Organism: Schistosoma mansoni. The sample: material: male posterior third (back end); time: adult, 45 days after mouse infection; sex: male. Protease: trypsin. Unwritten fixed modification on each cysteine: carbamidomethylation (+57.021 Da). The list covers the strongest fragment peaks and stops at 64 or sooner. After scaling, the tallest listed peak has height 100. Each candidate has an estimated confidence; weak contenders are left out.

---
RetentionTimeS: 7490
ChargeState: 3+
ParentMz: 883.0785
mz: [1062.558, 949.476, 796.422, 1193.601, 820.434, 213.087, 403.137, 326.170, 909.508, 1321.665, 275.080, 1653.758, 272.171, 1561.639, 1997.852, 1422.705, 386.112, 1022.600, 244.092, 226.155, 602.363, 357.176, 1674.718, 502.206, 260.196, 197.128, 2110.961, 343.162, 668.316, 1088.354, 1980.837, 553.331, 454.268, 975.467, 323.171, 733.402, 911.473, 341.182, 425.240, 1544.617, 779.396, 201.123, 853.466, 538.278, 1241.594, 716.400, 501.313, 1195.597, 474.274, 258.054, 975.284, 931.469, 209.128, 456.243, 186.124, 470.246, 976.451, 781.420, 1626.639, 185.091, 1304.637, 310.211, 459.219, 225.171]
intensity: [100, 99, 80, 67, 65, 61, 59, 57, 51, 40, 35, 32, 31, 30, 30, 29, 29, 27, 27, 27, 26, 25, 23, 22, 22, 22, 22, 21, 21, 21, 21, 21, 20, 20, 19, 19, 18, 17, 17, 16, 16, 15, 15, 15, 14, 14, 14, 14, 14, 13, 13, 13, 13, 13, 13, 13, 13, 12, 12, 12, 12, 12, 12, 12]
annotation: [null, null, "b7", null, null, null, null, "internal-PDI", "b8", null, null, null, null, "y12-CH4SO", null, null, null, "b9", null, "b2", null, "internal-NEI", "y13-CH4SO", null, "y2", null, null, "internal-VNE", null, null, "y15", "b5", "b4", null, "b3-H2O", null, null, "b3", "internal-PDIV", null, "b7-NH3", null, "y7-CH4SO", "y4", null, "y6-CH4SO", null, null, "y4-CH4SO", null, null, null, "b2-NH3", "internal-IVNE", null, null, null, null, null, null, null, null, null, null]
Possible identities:
1. KPDIVNEIICCCNNHEIMM[Oxidation]LK, probability 55%
2. KPDIVNEIICCCNNHEIM[Oxidation]MLK, probability 45%
Precursor neutral mass: 2646.214 Da